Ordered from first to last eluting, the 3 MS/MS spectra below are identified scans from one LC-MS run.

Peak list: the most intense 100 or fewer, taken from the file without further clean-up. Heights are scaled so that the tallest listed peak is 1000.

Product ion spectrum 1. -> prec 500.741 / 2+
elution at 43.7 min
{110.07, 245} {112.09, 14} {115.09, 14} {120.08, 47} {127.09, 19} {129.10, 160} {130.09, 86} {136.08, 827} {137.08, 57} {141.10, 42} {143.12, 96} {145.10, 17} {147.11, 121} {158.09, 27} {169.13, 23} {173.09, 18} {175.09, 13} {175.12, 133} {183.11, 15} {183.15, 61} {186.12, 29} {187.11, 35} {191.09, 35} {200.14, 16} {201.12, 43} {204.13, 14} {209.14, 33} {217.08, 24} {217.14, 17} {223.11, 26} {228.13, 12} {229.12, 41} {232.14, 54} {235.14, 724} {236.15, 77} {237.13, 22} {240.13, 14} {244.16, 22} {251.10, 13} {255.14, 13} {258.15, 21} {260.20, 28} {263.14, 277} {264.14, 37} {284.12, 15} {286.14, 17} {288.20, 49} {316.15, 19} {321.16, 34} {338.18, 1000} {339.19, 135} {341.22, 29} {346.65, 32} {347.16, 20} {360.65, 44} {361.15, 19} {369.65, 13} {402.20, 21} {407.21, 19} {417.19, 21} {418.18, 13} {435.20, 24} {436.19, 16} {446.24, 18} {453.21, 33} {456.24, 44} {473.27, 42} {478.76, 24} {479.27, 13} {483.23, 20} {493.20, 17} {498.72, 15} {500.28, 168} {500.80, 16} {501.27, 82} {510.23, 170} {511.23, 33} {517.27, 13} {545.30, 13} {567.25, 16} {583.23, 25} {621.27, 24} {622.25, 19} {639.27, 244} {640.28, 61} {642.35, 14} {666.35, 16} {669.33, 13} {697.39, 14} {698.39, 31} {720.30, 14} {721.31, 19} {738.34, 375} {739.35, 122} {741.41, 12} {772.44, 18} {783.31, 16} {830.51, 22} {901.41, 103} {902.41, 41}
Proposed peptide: VYVEGN[Deamidated]YR
Estimated probability: 0.99
Monoisotopic mass: 999.4662 Da; Share of listed intensity explained: 66%; Backbone bonds with an ion: 7 of 7
Identified fragments:
| m/z | ion |
|---|---|
| 338.18 | y2 |
| 136.08 | immonium Y |
| 235.14 | a2 |
| 738.34 | y6 |
| 263.14 | b2 |
| 639.27 | y5 |
| 510.23 | y4 |
| 339.19 | y2 isotope |
| 175.12 | y1 |
| 739.35 | y6 isotope |
| 901.41 | y7 |
| 236.15 | a2 isotope |
| 640.28 | y5 isotope |
| 137.08 | immonium Y isotope |
| 201.12 | VE-CO internal |
| 902.41 | y7 isotope |
| 229.12 | VE internal |
| 264.14 | b2 isotope |
| 321.16 | y2-NH3 |
| 453.21 | y3 |
| 511.23 | y4 isotope |
| 158.09 | y1-NH3 |
| 621.27 | y5-H2O |
| 435.20 | y3-H2O |
| 622.25 | y5-NH3 |
| 286.14 | VEG internal |
| 112.09 | immonium R-NH3 |

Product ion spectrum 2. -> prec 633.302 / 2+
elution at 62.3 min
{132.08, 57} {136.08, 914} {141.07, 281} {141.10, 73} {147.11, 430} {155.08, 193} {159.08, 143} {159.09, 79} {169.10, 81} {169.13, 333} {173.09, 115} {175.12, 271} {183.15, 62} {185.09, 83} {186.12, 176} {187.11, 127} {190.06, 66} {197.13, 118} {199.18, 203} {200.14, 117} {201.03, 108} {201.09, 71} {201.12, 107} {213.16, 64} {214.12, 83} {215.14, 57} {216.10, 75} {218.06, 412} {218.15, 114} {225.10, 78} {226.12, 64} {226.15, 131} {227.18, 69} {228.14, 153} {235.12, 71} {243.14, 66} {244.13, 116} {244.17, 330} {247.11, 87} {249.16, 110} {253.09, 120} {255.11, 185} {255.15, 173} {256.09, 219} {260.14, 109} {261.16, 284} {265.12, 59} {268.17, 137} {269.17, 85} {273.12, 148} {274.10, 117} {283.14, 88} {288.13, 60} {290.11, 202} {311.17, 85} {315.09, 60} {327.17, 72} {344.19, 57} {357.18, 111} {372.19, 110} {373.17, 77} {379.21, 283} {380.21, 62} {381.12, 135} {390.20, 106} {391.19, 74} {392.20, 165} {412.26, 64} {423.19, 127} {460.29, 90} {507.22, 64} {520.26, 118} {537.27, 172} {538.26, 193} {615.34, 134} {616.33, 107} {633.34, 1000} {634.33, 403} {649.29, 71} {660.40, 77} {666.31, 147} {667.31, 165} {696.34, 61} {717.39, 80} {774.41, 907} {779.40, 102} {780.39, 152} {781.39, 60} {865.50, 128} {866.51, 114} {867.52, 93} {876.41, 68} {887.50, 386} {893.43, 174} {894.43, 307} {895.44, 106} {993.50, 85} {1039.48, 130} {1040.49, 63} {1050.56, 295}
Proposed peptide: GTNVN[Deamidated]LEFENK
Estimated probability: 0.90
Monoisotopic mass: 1264.5935 Da; Share of listed intensity explained: 20%; Backbone bonds with an ion: 9 of 10
Identified fragments:
| m/z | ion |
|---|---|
| 147.11 | y1 |
| 894.43 | y7 |
| 261.16 | y2 |
| 141.07 | b2-H2O |
| 256.09 | b3-NH3 |
| 255.11 | b3-H2O |
| 537.27 | y4 |
| 273.12 | b3 |
| 666.31 | y5 |
| 159.08 | b2 |
| 244.13 | y2-NH3 |
| 372.19 | b4 |
| 895.44 | y7 isotope |
| 390.20 | y3 |
| 779.40 | y6 |
| 993.50 | y8 |
| 373.17 | y3-NH3 |
| 649.29 | y5-NH3 |
| 876.41 | b8 |

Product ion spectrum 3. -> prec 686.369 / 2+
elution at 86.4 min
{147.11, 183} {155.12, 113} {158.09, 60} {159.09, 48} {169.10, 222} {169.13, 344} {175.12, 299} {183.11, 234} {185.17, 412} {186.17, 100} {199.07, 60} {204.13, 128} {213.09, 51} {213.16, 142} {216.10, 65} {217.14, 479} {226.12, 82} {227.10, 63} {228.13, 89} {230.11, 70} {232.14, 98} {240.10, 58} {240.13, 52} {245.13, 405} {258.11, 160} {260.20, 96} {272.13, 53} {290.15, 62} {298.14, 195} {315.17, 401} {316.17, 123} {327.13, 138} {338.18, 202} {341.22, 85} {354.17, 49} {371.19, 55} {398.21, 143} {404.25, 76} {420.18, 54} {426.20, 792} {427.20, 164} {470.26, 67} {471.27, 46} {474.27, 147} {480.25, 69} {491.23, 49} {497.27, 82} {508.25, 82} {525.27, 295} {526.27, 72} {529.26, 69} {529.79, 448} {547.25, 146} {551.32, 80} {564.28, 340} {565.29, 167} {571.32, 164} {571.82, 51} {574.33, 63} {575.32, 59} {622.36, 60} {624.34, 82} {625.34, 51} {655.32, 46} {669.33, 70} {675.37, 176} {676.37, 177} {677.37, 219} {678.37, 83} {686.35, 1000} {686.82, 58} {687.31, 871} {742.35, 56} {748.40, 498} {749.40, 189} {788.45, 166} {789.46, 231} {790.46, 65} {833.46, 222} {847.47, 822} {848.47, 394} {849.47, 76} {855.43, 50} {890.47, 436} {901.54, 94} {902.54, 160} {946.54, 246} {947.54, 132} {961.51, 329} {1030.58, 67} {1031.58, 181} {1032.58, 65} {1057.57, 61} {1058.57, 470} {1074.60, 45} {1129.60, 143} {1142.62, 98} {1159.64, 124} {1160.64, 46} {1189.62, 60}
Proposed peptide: [Delta:H(2)C(2)]-VGDQVVALPEYR
Estimated probability: 0.85
Not ruled out: none of these (prob. 0.15)
Monoisotopic mass: 1370.7194 Da; Share of listed intensity explained: 35%; Backbone bonds with an ion: 9 of 11
Identified fragments:
| m/z | ion |
|---|---|
| 847.47 | y7 |
| 426.20 | b4 |
| 748.40 | y6 |
| 848.47 | y7 isotope |
| 564.28 | y4 |
| 175.12 | y1 |
| 525.27 | b5 |
| 946.54 | y8 |
| 183.11 | b2 |
| 677.37 | y5 |
| 338.18 | y2 |
| 298.14 | b3 |
| 749.40 | y6 isotope |
| 427.20 | b4 isotope |
| 547.25 | y4-NH3 |
| 398.21 | a4 |
| 947.54 | y8 isotope |
| 155.12 | a2 |
| 678.37 | y5 isotope |
| 624.34 | b6 |
| 497.27 | a5 |
| 849.47 | y7 2nd isotope |
| 526.27 | b5 isotope |
| 1057.57 | y9-NH3 |
| 1189.62 | y10 |
| 158.09 | y1-NH3 |
| 625.34 | b6 isotope |
| 1074.60 | y9 |

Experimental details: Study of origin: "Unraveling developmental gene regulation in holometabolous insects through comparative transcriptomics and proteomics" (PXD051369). Taxon: Bombyx mori. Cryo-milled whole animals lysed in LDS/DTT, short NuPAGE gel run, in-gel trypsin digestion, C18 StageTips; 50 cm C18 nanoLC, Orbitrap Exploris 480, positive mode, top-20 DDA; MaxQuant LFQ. Conditions of this sample: material: whole animal; time: egg, freshly laid (white); stage: egg. Cleaved with trypsin. Measured on Orbitrap Exploris 480 (HCD).